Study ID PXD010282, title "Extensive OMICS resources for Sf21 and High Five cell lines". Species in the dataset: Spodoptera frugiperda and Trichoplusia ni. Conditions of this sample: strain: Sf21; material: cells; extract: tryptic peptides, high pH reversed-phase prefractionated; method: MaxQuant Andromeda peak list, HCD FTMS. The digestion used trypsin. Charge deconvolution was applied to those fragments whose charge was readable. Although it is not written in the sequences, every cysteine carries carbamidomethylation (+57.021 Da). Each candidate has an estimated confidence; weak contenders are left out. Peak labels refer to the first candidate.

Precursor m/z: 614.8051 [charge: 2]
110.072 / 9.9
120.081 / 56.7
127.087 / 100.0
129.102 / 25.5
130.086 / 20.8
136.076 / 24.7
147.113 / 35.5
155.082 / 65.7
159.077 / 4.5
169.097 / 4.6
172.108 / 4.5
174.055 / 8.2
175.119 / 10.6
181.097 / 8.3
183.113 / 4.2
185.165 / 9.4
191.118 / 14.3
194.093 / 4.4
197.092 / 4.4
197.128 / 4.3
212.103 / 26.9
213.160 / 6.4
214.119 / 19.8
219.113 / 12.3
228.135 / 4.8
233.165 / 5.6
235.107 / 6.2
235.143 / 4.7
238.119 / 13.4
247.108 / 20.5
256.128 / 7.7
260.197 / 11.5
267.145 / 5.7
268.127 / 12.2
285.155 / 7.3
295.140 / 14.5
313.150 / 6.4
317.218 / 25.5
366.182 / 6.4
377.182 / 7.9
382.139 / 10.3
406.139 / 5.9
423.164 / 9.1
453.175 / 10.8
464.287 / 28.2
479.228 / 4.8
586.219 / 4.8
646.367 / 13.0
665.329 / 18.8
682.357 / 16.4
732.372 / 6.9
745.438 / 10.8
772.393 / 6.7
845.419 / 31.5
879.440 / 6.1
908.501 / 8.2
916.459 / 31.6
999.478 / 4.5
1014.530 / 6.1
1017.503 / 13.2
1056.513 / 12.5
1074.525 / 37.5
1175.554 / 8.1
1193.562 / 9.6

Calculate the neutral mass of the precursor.
Result 1227.596 Da; calc: (m/z − 1.00728) × 2.

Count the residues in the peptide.
11 residues in total.

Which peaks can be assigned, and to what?
147.113 → y1
260.197 → y2
317.218 → y3
464.287 → y4
682.357 → y5
845.419 → y6
916.459 → y7
1017.503 → y8
1074.525 → y9
155.082 → b2
212.103 → b3
313.150 → b4
129.102 → y1-H2O
130.086 → y1-NH3
665.329 → y5-NH3
1056.513 → y9-H2O
194.093 → b3-H2O
295.140 → b4-H2O
127.087 → a2
285.155 → a4
159.077 → int GT
235.107 → int AY
238.119 → int PGT-H2O
256.128 → int PGT
382.139 → int YW[Dioxidation]
423.164 → int W[Dioxidation]FG
453.175 → int AYW[Dioxidation]
120.081 → F immonium
136.076 → Y immonium

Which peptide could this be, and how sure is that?
GPGTAYW[Dioxidation]FGLK
Confidence: 0.90

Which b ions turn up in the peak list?
b2, b3 and b4.

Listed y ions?
y1, y2, y3, y4, y5, y6, y7, y8 and y9.

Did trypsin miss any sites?
There are none.

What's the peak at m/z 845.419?
The signal at m/z 845.419 corresponds to y6, namely the last 6 residues (YWFGLK), charge 1+.